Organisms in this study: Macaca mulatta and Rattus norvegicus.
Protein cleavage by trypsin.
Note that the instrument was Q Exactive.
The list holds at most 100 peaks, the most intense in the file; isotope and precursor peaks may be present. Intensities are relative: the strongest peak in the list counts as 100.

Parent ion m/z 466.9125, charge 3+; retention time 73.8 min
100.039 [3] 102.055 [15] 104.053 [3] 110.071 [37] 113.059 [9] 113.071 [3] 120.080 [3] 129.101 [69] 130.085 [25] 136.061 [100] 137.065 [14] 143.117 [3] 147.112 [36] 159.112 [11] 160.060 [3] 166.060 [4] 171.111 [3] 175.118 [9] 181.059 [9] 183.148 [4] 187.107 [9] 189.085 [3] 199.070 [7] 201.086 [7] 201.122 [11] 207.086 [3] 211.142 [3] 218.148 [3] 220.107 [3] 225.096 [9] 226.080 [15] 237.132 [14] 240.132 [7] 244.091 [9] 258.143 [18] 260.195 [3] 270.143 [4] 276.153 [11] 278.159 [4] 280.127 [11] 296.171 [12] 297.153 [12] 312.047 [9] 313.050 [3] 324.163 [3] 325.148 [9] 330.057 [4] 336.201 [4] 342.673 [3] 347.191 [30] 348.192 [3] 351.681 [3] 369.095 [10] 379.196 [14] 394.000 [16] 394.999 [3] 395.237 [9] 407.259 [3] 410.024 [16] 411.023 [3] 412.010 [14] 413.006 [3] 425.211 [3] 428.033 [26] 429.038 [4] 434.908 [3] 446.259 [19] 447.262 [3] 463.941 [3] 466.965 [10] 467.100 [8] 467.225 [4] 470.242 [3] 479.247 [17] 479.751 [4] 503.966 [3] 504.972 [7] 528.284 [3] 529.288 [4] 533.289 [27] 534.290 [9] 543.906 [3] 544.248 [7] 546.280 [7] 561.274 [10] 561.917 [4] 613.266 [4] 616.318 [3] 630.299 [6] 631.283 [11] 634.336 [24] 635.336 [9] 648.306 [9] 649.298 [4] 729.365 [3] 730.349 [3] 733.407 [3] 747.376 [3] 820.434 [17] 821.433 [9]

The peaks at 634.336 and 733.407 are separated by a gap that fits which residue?
Between the peaks lies a gap of 99.071, matching valine (V), for which the residue mass is 99.068.

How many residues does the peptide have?
Residue count: 13.

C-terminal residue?
Lysine, written K.

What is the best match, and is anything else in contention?
ENVVHSVTSVAEK
Confidence in the match: 0.99

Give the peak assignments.
129.101 is y1-H2O, 110.071 is H immonium, 147.112 is y1, 347.191 is y3, 533.289 is y5, 130.085 is y1-NH3, 634.336 is y6, 446.259 is y4, 258.143 is y2-H2O, 479.247 is y9++, 820.434 is y8, 102.055 is a1, 226.080 is b2-H2O, 276.153 is y2, 561.274 is b5-H2O, 635.336 is y6 isotope, 244.091 is b2, 648.306 is b6-H2O, 325.148 is b3-H2O, 534.290 is y5 isotope, 821.433 is y8 isotope, 336.201 is internal VVH, 479.751 is y9++ isotope, 425.211 is internal HSVT, 324.163 is internal VHS, 348.192 is y3 isotope, 733.407 is y7, 470.242 is y9-H2O++, 447.262 is y4 isotope, 747.376 is b7-H2O

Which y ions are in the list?
y1, y2, y3, y4, y5, y6, y7, y8 and y9.

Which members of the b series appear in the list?
b2.